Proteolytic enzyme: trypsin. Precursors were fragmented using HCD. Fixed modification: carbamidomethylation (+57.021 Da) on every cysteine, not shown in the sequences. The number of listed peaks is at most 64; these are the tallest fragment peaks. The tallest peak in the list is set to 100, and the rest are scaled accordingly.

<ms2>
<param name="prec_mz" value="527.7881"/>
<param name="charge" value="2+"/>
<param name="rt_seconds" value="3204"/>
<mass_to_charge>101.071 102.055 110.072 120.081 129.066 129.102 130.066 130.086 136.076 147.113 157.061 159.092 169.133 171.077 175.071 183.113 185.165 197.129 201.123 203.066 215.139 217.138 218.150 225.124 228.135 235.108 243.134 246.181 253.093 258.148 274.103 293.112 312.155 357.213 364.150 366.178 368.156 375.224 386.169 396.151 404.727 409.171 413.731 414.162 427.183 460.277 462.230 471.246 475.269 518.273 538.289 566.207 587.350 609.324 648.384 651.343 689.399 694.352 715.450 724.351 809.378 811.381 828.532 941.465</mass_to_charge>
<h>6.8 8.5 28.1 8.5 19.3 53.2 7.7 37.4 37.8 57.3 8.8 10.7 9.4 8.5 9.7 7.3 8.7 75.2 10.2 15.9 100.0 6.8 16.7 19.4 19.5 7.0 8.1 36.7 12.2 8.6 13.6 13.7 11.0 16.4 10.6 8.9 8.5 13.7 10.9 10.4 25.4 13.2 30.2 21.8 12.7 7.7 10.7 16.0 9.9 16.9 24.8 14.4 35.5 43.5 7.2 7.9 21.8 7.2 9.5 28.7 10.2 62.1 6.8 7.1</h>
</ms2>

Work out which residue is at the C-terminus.
K, lysine.

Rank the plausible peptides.
IDHTIAWAK
Posterior probability: 99%

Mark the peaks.
147.11	y1
218.15	y2
475.27	y4
689.40	y6
413.73	y7++
471.25	y8++
366.18	b3
651.34	b6
129.10	y1-H2O
130.09	y1-NH3
404.73	y7-H2O++
201.12	a2
110.07	imm H
159.09	imm W

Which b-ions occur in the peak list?
b3 and b6.

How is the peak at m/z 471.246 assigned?
m/z 471.246 is labelled y8++, which refers to the last 8 residues (DHTIAWAK), charge 2+.

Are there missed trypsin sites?
Missed cleavages: none.